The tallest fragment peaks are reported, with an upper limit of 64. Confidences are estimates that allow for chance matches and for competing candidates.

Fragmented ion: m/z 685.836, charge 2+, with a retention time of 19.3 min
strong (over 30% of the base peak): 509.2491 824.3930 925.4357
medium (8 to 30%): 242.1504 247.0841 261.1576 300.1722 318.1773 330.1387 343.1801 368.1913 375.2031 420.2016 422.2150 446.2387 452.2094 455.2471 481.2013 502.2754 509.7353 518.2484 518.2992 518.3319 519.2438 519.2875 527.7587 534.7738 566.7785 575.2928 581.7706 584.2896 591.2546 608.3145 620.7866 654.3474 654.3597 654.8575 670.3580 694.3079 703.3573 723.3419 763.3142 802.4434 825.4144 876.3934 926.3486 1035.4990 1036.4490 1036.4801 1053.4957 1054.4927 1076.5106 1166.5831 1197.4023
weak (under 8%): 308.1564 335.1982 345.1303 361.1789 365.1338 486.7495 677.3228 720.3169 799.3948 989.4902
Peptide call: GFIQTTDVSSSTK
P(correct): 99%
Runners-up: nothing close
PTMs: none
Chemical formula: C58H95N15O23
Matched intensity: 44%
Bonds covered: 9 of 12
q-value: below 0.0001
Observed mass: 1369.657 Da
Fragment assignments: {"int FI": 261.16, "b3-H2O": 300.17, "b3": 318.18, "y4": 422.22, "b4": 446.24, "y5": 509.25, "y10-H2O++": 518.25, "y6": 608.31, "parent-NH3++": 677.32, "y7": 723.34, "y8": 824.39, "y9": 925.44, "y10-H2O": 1035.50, "b10": 1036.48, "y10": 1053.50, "y11": 1166.58}

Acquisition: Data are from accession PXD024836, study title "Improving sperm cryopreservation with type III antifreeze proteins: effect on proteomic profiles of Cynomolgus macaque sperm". Recorded for this sample: organism: Macaca fascicularis; material: sperm. Proteolysis was carried out with trypsin. Measured on timsTOF Pro.